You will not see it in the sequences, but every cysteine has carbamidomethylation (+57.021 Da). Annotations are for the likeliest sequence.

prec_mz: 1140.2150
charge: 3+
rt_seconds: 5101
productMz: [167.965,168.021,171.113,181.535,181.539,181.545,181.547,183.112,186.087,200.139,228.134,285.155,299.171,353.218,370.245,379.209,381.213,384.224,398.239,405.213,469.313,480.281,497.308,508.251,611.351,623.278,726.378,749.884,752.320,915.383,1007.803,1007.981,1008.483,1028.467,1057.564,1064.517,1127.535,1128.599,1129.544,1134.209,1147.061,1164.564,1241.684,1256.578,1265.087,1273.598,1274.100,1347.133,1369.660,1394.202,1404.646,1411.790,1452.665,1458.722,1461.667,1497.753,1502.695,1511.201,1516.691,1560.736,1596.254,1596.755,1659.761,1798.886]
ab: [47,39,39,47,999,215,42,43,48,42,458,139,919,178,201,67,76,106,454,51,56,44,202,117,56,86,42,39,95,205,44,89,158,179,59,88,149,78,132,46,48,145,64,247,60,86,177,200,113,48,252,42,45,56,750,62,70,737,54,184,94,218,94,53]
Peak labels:
* 379.209 = y3 +GFR
* 508.251 = y4 +E
* 623.278 = y5 +D
* 752.320 = y6 +E
* 915.383 = y7 +Y
* 1028.467 = y8 +L
* 1127.535 = y9 +V
* 1256.578 = y10 +E
* 1369.660 = y11 +I
* 1497.753 = y12 +K
* 1798.886 = y15 +SVD
* 1007.981 = y17²⁺ +SE
* 1064.517 = y18²⁺ +I
* 1164.564 = y20²⁺ +AE
* 1273.598 = y21²⁺ +W(diox)
* 1347.133 = y22²⁺ +F
* 1404.646 = y23²⁺ +D
* 1461.667 = y24²⁺ +N
* 1511.201 = y25²⁺ +V
* 1560.736 = y26²⁺ +V
* 1596.254 = y27²⁺ +A
* 228.134 = b2 +LN
* 299.171 = b3 +A
* 398.239 = b4 +V
* 497.308 = b5 +V
* 611.351 = b6 +N
* 726.378 = b7 +D
* 1265.087 = y21-NH3²⁺
* 1452.665 = y24-H2O²⁺
* 1502.695 = y25-NH3²⁺
* 381.213 = b4-NH3
* 480.281 = b5-NH3
* 200.139 = a2
* 370.245 = a4
* 469.313 = a5
* 1134.209 = precursor-H2O³⁺
* 171.113 = internal AV
* 186.087 = internal NA
* 285.155 = internal NAV
* 384.224 = internal NAVV
* 1008.483 = y17²⁺+i
* 1274.100 = y21²⁺+i
* 1596.755 = y27²⁺+i
Putative peptide: LNAVVNDFW(diox)AEISESVDKIEVLYEDEGFR 90%
Chemical formula: C153H228N36O53; Mass error: -0.6 ppm; Share of listed intensity explained: 76%; Protein: 26S proteasome non-ATPase regulatory subunit 1 (PSMD1, Q99460); Location: 27-55; Organism: Homo sapiens; Observed mass: 3417.623 Da

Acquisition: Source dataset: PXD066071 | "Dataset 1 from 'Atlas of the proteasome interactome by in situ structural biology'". The sample material stems from Homo sapiens. Experimental condition: treatment: in situ SDA crosslinking with UV; fraction: SEC fraction 5. Proteolysis was carried out with trypsin. Analysis was carried out on Orbitrap Eclipse.